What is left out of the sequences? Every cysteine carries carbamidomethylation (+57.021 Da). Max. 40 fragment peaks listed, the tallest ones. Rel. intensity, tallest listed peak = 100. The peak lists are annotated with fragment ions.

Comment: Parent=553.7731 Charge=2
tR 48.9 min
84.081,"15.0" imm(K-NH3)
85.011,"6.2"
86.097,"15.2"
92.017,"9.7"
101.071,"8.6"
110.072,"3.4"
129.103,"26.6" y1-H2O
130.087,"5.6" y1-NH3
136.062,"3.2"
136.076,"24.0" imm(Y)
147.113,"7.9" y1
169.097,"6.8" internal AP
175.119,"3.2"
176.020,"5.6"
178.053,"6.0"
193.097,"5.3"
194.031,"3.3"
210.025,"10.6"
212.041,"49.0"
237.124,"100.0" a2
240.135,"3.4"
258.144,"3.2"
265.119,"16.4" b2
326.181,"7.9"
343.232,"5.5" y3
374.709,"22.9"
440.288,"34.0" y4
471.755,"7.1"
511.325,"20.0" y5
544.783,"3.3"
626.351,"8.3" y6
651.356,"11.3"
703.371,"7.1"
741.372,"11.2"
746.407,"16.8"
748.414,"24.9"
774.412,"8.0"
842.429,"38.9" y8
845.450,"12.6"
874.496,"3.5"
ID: TYTDDAPPVK [0.99]
Modified residues: none
Molecular formula: C49H75N11O18
Calculated monoisotopic mass: 1105.5292 Da
Precursor error: +2.3 ppm
Matched intensity: 53%
Protein: PslE (pslE, Q9I1N4)
Position in protein: 317-326
Species: Pseudomonas aeruginosa

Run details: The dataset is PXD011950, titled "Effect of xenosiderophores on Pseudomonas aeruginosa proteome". Origin (species): Pseudomonas aeruginosa PAO1. Cells lysed by sonication; protein precipitated with ammonium acetate in methanol, reduced, alkylated and digested with trypsin; nanoLC-MS/MS on an EASY-nLC 1000 with a Q Exactive Plus, label-free shotgun proteomics. Sample details: strain: PAO1; material: cell lysate; medium: iron-starvation medium. Proteins were cut into peptides with trypsin.